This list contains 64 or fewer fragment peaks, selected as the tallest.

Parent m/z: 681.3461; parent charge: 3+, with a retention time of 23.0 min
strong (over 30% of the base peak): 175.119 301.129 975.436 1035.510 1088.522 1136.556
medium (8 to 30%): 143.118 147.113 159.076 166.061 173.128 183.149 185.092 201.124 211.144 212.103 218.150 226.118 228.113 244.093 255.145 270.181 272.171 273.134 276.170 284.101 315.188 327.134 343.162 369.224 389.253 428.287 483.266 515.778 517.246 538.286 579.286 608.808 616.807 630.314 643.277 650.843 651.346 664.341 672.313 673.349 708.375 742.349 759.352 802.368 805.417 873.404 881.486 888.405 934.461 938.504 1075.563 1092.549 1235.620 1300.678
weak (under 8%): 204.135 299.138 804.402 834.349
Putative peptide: YHGDGLVPQHGPNGNAPIAK [90%]
Modifications: none | Formula: C90H136N28O27 | Error: +1.7 ppm | Organism: Phaeodactylum tricornutum | Stretches of unproven order: Y1-H2, G3-L6, P8-Q9, P12-A16, P17-I18
Annotation:
147.113  y1
201.124  y2-NH3
218.150  y2
270.181  internal GLV
273.134  a2
301.129  b2
343.162  internal GDGL
428.287  y4
538.286  y11 2+
643.277  b6
650.843  y13 2+
651.346  y13 2+ iso1
742.349  b7
881.486  y9
938.504  y10
1075.563  y11
1300.678  y13

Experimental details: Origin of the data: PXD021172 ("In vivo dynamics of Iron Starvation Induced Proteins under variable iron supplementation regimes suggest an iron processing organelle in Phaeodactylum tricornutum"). Sampled organism(s): Phaeodactylum tricornutum. Digestion: trypsin. Instrument = Q Exactive Plus.